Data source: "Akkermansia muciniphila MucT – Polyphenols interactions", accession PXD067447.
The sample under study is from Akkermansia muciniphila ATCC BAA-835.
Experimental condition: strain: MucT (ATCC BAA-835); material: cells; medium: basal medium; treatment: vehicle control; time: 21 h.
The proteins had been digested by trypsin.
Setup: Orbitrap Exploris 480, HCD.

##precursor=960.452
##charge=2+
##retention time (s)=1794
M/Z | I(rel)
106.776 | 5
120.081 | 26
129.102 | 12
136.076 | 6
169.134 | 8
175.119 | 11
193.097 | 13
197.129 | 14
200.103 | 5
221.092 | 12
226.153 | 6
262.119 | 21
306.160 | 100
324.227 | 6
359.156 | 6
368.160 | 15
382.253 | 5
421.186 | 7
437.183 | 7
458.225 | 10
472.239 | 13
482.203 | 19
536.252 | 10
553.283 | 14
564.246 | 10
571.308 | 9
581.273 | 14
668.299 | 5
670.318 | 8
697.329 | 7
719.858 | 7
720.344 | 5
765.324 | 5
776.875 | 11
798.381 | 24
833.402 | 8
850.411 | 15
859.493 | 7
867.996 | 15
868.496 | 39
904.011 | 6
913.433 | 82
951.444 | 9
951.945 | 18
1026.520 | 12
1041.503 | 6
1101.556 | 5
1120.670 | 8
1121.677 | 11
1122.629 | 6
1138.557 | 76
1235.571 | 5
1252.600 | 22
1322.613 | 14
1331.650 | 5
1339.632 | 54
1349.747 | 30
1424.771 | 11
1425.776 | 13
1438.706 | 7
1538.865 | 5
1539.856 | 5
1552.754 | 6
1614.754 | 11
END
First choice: GYFNVSNPKDTYLDMR (prob. 0.99)
PTMs: none | Chemical formula: C85H126N22O27S | Theoretical neutral mass: 1918.8883 Da | Explained intensity: 59% | Organism: Akkermansia muciniphila | Stretches of unproven order: G1-Y2, K9-D10, Y12-L13
Peak assignments: 175.119 y1 +R, 306.160 y2 +M, 421.186 y3 +D, 697.329 y5 +YL, 798.381 y6 +T, 1041.503 y8 +KD, 1138.557 y9 +P, 1252.600 y10 +N, 1339.632 y11 +S, 670.318 y11^2, 1438.706 y12 +V, 719.858 y12^2, 1552.754 y13 +N, 776.875 y13^2, 850.411 y14^2 +F, 221.092 b2 +GY, 368.160 b3 +F, 482.203 b4 +N, 581.273 b5 +V, 668.299 b6 +S, 1614.754 b14, 1235.571 y10-17, 1322.613 y11-17, 564.246 b5-17, 765.324 b7-17, 193.097 a2, 951.444 precursor-18^2, 951.945 precursor-17^2, 226.153 PK internal, 262.119 FN internal, 120.081 imm(F), 136.076 imm(Y)